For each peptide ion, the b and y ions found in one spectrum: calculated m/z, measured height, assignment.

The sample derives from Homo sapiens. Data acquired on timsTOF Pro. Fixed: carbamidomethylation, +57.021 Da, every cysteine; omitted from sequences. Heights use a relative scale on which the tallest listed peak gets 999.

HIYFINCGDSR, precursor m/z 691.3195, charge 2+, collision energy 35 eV
1131.489  999 (y9+), 1120.488  888 (b9+), 561.282  725 (b4+),
434.199  637 (y4+), 251.150  621 (b2+), 968.425  562 (y8+),
674.366  525 (b5+), 708.273  474 (y6+), 377.178  466 (y3+),
821.357  466 (y7+), 414.214  459 (b3+), 594.230  414 (y5+),
948.440  355 (b7+), 1244.573  229 (y10+)

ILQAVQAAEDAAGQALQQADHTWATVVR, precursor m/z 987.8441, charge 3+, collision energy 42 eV
924.515  999 (b9+), 545.341  879 (y5+), 961.995  852 (y18++),
355.234  825 (b3+), 1304.149  771 (y25++), 706.357  738 (y12++),
1084.553  738 (y9+), 1019.509  731 (y19++), 1219.096  697 (y23++),
525.340  691 (b5+), 373.256  684 (y3+), 926.477  684 (y17++),
1283.649  650 (y11+), 1155.067  637 (y22++), 762.900  623 (y13++),
653.398  617 (b6+), 862.447  610 (y15++), 795.472  603 (b8+),
426.271  590 (b4+), 1110.579  570 (b11+), 1268.631  570 (y24++),
474.303  523 (y4+), 1424.720  523 (y27++), 890.958  503 (y16++),
724.435  483 (b7+), 1084.030  483 (y20++), 1411.708  483 (y12+),
1368.178  469 (y26++), 1119.549  442 (y21++), 1155.591  436 (y10+),
1039.542  402 (b10+), 798.418  382 (y14++), 832.468  375 (y7+),
969.526  362 (y8+), 731.420  241 (y6+)

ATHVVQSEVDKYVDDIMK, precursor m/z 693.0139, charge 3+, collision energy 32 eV
409.219  999 (b4+), 310.151  823 (b3+), 636.346  741 (b6+),
720.360  712 (y6+), 834.911  688 (y14++), 883.423  688 (y7+),
723.378  647 (b7+), 506.263  635 (y8++), 843.902  631 (b15++),
900.444  585 (b16++), 508.288  553 (b5+), 506.264  528 (y4+),
442.215  516 (y7++), 884.445  512 (y15++), 391.237  508 (y3+),
965.964  508 (b17++), 563.776  475 (y9++), 311.149  446 (y5++),
613.310  393 (y10++), 786.389  385 (b14++), 728.875  381 (b13++),
721.348  377 (y12++), 597.809  373 (b11++), 852.421  373 (b8+),
278.153  328 (y2+), 621.291  323 (y5+), 679.341  323 (b12++),
785.377  311 (y13++), 1066.516  303 (b10+), 951.489  299 (b9+),
1011.518  266 (y8+), 1225.613  254 (y10+), 952.975  250 (y16++),
1194.611  237 (b11+), 1126.545  176 (y9+), 1441.688  147 (y12+),
1357.675  90 (b12+)

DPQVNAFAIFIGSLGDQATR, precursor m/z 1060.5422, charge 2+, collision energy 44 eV
341.146  999 (b3+), 847.427  570 (y8+), 647.311  546 (y6+),
625.294  505 (b6+), 1017.532  505 (y10+), 554.257  500 (b5+),
1164.601  488 (y11+), 1277.685  464 (y12+), 1216.636  423 (b11+),
440.214  405 (b4+), 843.400  382 (b8+), 760.395  329 (y7+),
772.362  300 (b7+), 1348.722  288 (y13+), 956.484  276 (b9+),
904.448  217 (y9+), 475.262  159 (y4+), 1495.790  129 (y14+)

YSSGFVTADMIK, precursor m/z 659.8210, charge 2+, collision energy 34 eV
391.237  999 (y3+), 924.486  812 (y8+), 678.349  690 (y6+),
981.507  674 (y9+), 777.417  455 (y7+), 1155.571  414 (y11+),
1068.539  406 (y10+), 577.301  390 (y5+)

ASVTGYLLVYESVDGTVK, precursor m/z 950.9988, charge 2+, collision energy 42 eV
1322.720  999 (y12+), 519.277  866 (y5+), 579.277  816 (b6+),
834.420  775 (y8+), 705.378  744 (y7+), 692.361  714 (b7+),
904.514  693 (b9+), 1485.784  622 (y13+), 997.484  449 (y9+),
1096.552  408 (y10+), 1209.636  398 (y11+)